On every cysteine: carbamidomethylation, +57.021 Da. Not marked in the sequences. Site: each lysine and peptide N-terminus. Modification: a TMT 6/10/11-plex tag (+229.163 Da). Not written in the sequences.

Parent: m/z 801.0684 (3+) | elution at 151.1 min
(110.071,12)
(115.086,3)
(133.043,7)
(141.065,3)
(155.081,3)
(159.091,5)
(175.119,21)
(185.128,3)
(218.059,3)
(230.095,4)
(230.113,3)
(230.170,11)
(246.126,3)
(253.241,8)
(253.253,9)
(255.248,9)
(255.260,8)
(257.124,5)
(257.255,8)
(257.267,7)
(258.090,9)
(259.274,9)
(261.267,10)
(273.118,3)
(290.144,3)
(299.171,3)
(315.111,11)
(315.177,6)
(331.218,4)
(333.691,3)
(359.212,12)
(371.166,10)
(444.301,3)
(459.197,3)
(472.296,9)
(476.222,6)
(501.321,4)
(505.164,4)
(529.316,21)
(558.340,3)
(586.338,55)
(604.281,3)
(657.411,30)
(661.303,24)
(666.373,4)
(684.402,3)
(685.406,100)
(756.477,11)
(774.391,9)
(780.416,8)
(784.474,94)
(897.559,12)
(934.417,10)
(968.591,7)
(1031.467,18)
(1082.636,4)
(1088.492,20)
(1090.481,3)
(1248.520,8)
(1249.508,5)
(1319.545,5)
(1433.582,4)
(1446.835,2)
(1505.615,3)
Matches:
1. EIGGVVLANACGPCIGQWDR (99%)
PTMs: only the fixed ones; Chemical formula: C100[13C]4H166N29[15N]O31S2; Monoisotopic mass: 2400.1881 Da; Error: -2.0 ppm; Explained intensity: 79%; Cleavages seen: 19 of 19; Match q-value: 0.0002; Protein match: Aconitate hydratase, mitochondrial (MGAL_10B008954, A0A8B6CGZ3); Species: Mytilus galloprovincialis; Neutral mass: 2400.183 Da; Order taken from the database: none
Fragment ions: 175.119: y1, 290.144: y2, 476.222: y3, 604.281: y4, 661.303: y5, 774.391: y6, 934.417: y7, 1031.467: y8, 1088.492: y9, 1248.520: y10, 359.212: b1, 472.296: b2, 529.316: b3, 586.338: b4, 685.406: b5, 784.474: b6, 897.559: b7, 968.591: b8, 1082.636: b9, 273.118: y2-NH3, 459.197: y3-NH3, 331.218: a1, 444.301: a2, 501.321: a3, 558.340: a4, 657.411: a5, 756.477: a6, 155.081: int GP, 185.128: int LA, 218.059: int CG, 230.095: int PC-CO, 257.124: int ANA, 258.090: int PC, 299.171: int LAN, 315.111: int CGP, 133.043: imm. C(cam), 159.091: imm. W, 230.170: whole tag

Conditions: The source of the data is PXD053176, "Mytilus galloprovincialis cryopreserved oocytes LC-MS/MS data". The sample was obtained from Mytilus galloprovincialis. Conditions of this sample: material: oocytes; multiplexed conditions: seawater control, DMSO 1.5 M, ethylene glycol 1.5 M, each cryoprotectant with flash freezing or monitored slow freezing; fraction: 5. Cleaved with trypsin. For these measurements the instrument was LTQ Orbitrap Elite.